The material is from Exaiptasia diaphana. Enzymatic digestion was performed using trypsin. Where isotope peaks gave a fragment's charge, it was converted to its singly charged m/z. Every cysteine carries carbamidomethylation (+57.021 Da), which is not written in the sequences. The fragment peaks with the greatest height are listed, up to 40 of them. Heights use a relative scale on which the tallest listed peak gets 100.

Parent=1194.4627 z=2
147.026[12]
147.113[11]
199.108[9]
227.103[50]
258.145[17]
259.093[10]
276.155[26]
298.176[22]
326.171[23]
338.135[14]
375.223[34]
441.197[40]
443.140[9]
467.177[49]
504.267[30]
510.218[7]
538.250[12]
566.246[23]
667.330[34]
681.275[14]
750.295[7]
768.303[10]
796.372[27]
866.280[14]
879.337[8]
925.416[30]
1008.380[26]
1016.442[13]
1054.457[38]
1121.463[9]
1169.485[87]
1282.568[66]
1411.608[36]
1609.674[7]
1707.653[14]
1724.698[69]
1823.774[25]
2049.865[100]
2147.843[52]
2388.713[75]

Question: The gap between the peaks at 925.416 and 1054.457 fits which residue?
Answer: Difference 129.041, in line with glutamate (E) (residue mass 129.043).

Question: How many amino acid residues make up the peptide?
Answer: Residue count: 19.

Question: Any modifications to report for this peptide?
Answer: Yes, the peptide is modified: cyclisation to pyroglutamate on the N-terminus and phosphorylation on S7.

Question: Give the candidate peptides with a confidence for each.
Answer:
1. (-17.03)-QEPEVDS(+79.97)EELDEEEYEVEK - 99%

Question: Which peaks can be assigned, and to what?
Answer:
147.113 y_1
276.155 y_2
375.223 y_3
504.267 y_4
667.330 y_5
796.372 y_6
925.416 y_7
1054.457 y_8
1169.485 y_9
1282.568 y_10
1411.608 y_11
1707.653 y_13
2147.843 y_17
338.135 b_3
467.177 b_4
566.246 b_5
681.275 b_6
258.145 y_2-H2O
1609.674 y_13-H3PO4
1724.698 y_14-H3PO4
1823.774 y_15-H3PO4
2049.865 y_17-H3PO4
750.295 b_7-H3PO4
879.337 b_8-H3PO4
1008.380 b_9-H3PO4
1121.463 b_10-H3PO4
538.250 a_5
199.108 int EP-CO
227.103 int EP
259.093 int EE
326.171 int PEV
441.197 int PEVD

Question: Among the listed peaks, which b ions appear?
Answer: b3, b4, b5 and b6.

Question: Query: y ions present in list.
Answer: y1, y2, y3, y4, y5, y6, y7, y8, y9, y10, y11, y13 and y17.